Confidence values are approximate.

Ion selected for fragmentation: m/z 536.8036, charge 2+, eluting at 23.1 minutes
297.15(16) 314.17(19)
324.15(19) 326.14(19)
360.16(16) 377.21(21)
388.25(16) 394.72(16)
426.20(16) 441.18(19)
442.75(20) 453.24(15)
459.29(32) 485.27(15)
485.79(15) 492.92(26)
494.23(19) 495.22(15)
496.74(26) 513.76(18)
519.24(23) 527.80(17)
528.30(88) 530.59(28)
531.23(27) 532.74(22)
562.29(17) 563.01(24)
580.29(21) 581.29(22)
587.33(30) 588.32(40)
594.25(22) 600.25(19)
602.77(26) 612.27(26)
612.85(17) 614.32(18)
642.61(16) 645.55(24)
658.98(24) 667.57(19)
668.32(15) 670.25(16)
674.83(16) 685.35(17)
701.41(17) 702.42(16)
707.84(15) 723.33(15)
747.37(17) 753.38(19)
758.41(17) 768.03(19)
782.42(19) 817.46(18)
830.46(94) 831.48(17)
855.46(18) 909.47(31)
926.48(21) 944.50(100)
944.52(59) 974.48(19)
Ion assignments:
m/z 314.17: internal-IEA
m/z 388.25: y4
m/z 459.29: y5
m/z 485.27: b4
m/z 527.80: precursor-H2O(2+)
m/z 528.30: precursor-NH3(2+)
m/z 614.32: b5
m/z 668.32: b6-NH3
m/z 685.35: b6
m/z 701.41: y7
m/z 830.46: y8
m/z 855.46: b8
m/z 909.47: b9-NH3
m/z 926.48: b9
m/z 944.50: y9
Likeliest peptide: KNEIEALGAK
Probability correct: 99%
Modified residues: none
Precursor mass error: +0.2 ppm
Matched intensity: 34%
Bond coverage: 8 of 9
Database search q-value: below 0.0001
Organism: Chryseobacterium nematophagum
Order not fixed by the main ion series: L7-G8

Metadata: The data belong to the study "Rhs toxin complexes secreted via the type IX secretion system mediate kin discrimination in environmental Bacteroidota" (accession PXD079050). organism=Chryseobacterium nematophagum. The digest was prepared with trypsin. Spectra were acquired on timsTOF HT.